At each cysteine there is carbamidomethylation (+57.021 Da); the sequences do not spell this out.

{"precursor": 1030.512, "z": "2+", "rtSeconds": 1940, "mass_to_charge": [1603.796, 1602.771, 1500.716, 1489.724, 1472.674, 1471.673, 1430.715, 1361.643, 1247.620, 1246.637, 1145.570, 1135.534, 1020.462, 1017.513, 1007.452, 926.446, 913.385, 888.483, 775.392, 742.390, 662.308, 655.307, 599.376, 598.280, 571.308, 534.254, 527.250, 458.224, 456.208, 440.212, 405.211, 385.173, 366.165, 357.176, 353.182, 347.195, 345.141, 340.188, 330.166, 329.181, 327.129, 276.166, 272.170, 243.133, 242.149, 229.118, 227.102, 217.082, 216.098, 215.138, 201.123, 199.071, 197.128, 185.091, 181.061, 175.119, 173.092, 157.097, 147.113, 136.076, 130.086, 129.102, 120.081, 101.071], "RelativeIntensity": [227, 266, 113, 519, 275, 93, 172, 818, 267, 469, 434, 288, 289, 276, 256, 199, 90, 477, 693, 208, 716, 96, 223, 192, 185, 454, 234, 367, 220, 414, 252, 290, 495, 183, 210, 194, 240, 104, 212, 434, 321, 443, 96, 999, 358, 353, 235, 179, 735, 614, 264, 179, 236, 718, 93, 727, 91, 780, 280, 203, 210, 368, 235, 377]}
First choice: [Acetyl]-LSSQLQDTQELLQEETR
Confidence: near certain
Molecular formula: C85H142N24O35
Bond coverage: 15 of 16
Species: Homo sapiens
Observed mass: 2059.009 Da
Residues whose order the peaks leave open: L1-S2
Peak labels:
101.071: immonium Q
175.119: y1
199.071: int. DT-H2O
215.138: a2
216.098: int. SQ
217.082: int. DT
242.149: int. QL
243.133: b2
276.166: y2
327.129: int. QDT-H2O
329.181: int. SQL
330.166: b3
345.141: int. QDT
357.176: int. LQD
405.211: y3
440.212: b4-H2O
458.224: b4
534.254: y4
571.308: b5
662.308: y5
775.392: y6
888.483: y7
1017.513: y8
1145.570: y9
1246.637: y10
1361.643: y11
1471.673: y12-H2O
1472.674: y12-NH3
1489.724: y12
1602.771: y13

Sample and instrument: Species sampled: Homo sapiens. Sample conditions: run type: fraction series; material: post-mortem brain tissue; clinical group: dementia; fraction: ERLIC fraction 12. MS/MS fragmentation: HCD.